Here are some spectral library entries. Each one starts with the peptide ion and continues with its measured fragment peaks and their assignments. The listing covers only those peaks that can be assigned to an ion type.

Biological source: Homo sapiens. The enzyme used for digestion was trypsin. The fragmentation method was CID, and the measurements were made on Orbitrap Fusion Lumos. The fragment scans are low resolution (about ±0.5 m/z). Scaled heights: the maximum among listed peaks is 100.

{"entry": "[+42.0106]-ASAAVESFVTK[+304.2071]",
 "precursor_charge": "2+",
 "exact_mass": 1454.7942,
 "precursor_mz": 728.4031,
 "peaks": [[343.20, 7, "b4"], [442.29, 11, "b5"], [451.36, 100, "y1"], [452.20, 4, "y1 isotope"], [552.44, 90, "y2"], [571.35, 10, "b6"], [640.35, 7, "b7-H2O"], [651.44, 48, "y3"], [658.33, 8, "b7"], [719.37, 10, "parent-H2O++"], [787.44, 44, "b8-H2O"], [788.32, 13, "b8-H2O isotope"], [798.51, 11, "y4"], [805.42, 14, "b8"], [806.41, 4, "b8 isotope"], [885.67, 16, "y5"], [904.48, 75, "b9"], [905.51, 21, "b9 isotope"], [987.55, 5, "b10-H2O"], [1005.55, 63, "b10"], [1006.51, 28, "b10 isotope"], [1014.72, 22, "y6"], [1015.59, 8, "y6 isotope"]]}
Match probability: 0.99